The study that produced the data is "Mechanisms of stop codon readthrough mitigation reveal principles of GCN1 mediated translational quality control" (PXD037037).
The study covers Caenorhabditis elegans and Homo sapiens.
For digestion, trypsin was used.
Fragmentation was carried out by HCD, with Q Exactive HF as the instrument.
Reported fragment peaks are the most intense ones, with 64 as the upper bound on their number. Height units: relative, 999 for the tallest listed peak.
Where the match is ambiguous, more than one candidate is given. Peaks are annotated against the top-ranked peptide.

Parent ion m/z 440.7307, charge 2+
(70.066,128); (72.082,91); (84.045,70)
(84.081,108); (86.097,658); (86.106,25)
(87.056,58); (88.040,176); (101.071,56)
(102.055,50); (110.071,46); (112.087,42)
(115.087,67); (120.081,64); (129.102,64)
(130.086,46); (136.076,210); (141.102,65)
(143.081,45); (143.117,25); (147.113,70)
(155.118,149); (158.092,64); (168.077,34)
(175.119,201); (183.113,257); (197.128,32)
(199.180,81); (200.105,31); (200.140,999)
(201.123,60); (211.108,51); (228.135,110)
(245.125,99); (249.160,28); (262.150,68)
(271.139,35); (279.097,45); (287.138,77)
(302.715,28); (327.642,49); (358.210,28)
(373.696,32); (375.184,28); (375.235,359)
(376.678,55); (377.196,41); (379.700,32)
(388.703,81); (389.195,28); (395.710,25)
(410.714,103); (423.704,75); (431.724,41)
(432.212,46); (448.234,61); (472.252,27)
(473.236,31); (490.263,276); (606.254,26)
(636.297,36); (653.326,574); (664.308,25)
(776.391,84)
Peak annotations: 86.10 immonium L/I, 87.06 a1, 88.04 immonium D, 112.09 immonium R-NH3, 136.08 immonium Y, 158.09 y1-NH3, 175.12 y1, 183.11 int(LS-H2O), 200.14 a2, 201.12 int(LS), 211.11 b2-NH3, 228.14 b2, 245.13 y2-NH3, 262.15 y2, 279.10 int(YD), 358.21 y3-NH3, 375.24 y3, 431.72 parent-H2O 2+, 432.21 parent-NH3 2+, 472.25 y4-H2O, 473.24 y4-NH3, 490.26 y4, 636.30 y5-NH3, 653.33 y5
Peptide: NLYDLSR
Probability: 98%
Modified residues: none
Calculated mass: 879.4450 Da
Explained intensity: 67%
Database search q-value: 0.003
From protein: CUB_2 domain-containing protein (B0024.4, Q17420)
Protein's organism: Caenorhabditis elegans
Measured neutral mass: 879.447 Da